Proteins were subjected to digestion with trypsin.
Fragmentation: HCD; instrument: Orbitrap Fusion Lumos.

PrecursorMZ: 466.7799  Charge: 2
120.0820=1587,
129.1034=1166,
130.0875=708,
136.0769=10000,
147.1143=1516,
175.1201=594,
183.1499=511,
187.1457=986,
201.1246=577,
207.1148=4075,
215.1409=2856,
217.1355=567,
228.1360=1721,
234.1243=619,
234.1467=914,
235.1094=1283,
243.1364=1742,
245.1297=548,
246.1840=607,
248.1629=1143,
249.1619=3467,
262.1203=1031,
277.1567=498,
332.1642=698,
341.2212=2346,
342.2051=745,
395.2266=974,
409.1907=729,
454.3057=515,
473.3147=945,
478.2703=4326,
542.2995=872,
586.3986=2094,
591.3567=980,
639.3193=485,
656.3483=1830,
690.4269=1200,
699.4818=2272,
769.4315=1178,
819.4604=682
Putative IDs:
* LEVLPFSK [99%]
Mods: none
Monoisotopic mass: 931.5379 Da
Share of listed intensity explained: 31%
Bonds covered: 6 of 7
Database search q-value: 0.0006
Measured neutral mass: 931.545 Da
Stretches of unproven order: P5-F6
Fragment annotation: imm F at 120.0820, y(1)-H2O at 129.1034, y(1)-NH3 at 130.0875, y(1) at 147.1143, a(2) at 215.1409, y(2) at 234.1467, b(2) at 243.1364, int PFS at 332.1642, b(3) at 342.2051, y(4) at 478.2703, y(5) at 591.3567, y(6) at 690.4269, y(7) at 819.4604